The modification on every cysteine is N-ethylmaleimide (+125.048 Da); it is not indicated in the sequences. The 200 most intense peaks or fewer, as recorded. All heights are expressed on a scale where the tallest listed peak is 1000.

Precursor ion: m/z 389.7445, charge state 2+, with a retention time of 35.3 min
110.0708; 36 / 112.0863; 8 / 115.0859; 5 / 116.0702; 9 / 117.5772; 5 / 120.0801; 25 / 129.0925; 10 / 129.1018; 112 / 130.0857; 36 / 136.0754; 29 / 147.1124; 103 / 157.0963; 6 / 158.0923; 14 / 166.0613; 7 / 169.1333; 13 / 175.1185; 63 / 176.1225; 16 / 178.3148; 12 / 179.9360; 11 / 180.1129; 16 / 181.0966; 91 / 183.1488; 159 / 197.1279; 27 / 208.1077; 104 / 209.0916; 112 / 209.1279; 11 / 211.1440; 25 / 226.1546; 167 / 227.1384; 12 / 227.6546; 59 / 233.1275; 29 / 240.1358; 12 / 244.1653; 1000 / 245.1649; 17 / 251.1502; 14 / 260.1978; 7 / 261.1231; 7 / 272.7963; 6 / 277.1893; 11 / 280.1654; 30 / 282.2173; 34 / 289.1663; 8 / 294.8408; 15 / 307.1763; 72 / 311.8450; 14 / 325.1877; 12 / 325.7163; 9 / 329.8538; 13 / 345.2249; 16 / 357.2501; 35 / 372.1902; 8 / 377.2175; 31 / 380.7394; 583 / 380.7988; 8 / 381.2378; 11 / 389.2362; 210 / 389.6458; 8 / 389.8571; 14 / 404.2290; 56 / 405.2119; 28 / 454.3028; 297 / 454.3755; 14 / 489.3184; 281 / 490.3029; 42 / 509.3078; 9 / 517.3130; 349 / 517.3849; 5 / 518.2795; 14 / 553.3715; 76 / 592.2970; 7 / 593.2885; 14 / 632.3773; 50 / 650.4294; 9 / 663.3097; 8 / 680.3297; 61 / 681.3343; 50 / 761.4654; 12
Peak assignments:
244.1653 → y2
380.7394 → precursor-H2O(2+)
517.3130 → b5-H2O
454.3028 → y4
226.1546 → y2-H2O
183.1488 → int PI-CO
129.1018 → y1-H2O
209.0916 → b2-NH3
208.1077 → b2-H2O
147.1124 → y1
553.3715 → y5
307.1763 → b3-H2O
227.6546 → y4(2+)
404.2290 → b4-H2O
632.3773 → b6
130.0857 → y1-NH3
357.2501 → y3
405.2119 → b4-NH3
197.1279 → int PV
211.1440 → int PI
169.1333 → int PV-CO
325.1877 → b3
227.1384 → y2-NH3
277.1893 → y5(2+)
381.2378 → precursor-H2O(2+) 13C
325.7163 → y6(2+)
650.4294 → y6
Best candidate: QPVPIPK (prob. 99%)
Mods: none
Monoisotopic mass: 777.4749 Da
Matched intensity: 72%

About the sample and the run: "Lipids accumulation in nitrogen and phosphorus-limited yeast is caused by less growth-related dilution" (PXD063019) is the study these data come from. Species in the dataset: Yarrowia lipolytica and Rhodotorula toruloides. Sample details: strain: IFO0880; material: cells; method: label-free data-dependent acquisition, Orbitrap Fusion Lumos. Digest: trypsin. These are HCD spectra.